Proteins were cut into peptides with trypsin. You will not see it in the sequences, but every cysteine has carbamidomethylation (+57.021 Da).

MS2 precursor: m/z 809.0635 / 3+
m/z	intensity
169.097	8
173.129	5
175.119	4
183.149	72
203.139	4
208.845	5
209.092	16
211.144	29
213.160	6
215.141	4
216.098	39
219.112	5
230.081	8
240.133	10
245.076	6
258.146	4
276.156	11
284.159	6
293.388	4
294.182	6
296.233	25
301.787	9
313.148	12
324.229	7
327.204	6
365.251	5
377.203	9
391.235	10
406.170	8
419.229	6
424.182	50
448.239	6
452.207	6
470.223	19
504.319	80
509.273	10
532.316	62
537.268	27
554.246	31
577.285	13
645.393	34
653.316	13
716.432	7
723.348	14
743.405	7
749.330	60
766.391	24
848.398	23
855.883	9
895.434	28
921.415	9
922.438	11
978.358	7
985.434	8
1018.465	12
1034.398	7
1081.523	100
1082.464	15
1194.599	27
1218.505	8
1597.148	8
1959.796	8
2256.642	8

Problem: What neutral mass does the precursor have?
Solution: Neutral mass = 3 × (m/z − 1.00728) = 2424.169 Da.

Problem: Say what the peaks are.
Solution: {"y2 +EK": 276.156, "y3 +T": 377.203, "y4 +A": 448.239, "y5 +E": 577.285, "y7 +GD": 749.330, "y8 +V": 848.398, "y10 +SM(ox)": 1082.464, "b2 +(pyro)-QP": 209.092, "b4 +LP": 419.229, "b5 +I": 532.316, "b6 +I": 645.393, "b7 +A": 716.432, "y2-H2O": 258.146, "y10-CH4SO": 1018.465, "a3": 294.182, "a4": 391.235, "a5": 504.319, "int LPI": 324.229, "int PGTVD": 470.223}

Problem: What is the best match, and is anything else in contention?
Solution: (pyro)-QPLPIIAPGTVDSASM(ox)VGDEATEK
Confidence: 99%